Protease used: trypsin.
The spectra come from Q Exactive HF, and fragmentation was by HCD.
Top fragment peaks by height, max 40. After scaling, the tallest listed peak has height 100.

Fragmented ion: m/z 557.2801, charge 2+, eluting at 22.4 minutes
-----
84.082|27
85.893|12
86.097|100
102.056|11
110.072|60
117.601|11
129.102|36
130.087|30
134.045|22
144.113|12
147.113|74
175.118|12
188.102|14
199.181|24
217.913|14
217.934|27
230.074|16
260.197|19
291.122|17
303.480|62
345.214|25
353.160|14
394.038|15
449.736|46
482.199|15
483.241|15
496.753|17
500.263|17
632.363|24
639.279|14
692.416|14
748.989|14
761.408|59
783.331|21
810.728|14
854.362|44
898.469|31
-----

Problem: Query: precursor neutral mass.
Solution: (m/z − 1.00728) × 2 = 1112.546 Da.

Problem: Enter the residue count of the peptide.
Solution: Residue count: 10.

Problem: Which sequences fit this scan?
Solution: NTHETAQ(deam)AIK, good

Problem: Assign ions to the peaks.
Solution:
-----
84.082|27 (imm K-NH3)
85.893|12 (n/a)
86.097|100 (imm L/I)
102.056|11 (imm E)
110.072|60 (imm H)
117.601|11 (n/a)
129.102|36 (y1-H2O)
130.087|30 (y1-NH3)
134.045|22 (n/a)
144.113|12 (n/a)
147.113|74 (y1)
175.118|12 (n/a)
188.102|14 (a2)
199.181|24 (n/a)
217.913|14 (n/a)
217.934|27 (n/a)
230.074|16 (n/a)
260.197|19 (y2)
291.122|17 (n/a)
303.480|62 (n/a)
345.214|25 (n/a)
353.160|14 (b3)
394.038|15 (n/a)
449.736|46 (y8 2+)
482.199|15 (b4)
483.241|15 (n/a)
496.753|17 (n/a)
500.263|17 (y9 2+)
632.363|24 (y6)
639.279|14 (n/a)
692.416|14 (n/a)
748.989|14 (n/a)
761.408|59 (y7)
783.331|21 (b7)
810.728|14 (n/a)
854.362|44 (b8)
898.469|31 (y8)
-----

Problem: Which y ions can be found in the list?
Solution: y1, y2, y6, y7, y8 and y9.

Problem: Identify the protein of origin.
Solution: Large ribosomal subunit protein uL22 (RpL17, Q9W3W8), residues 28 to 37.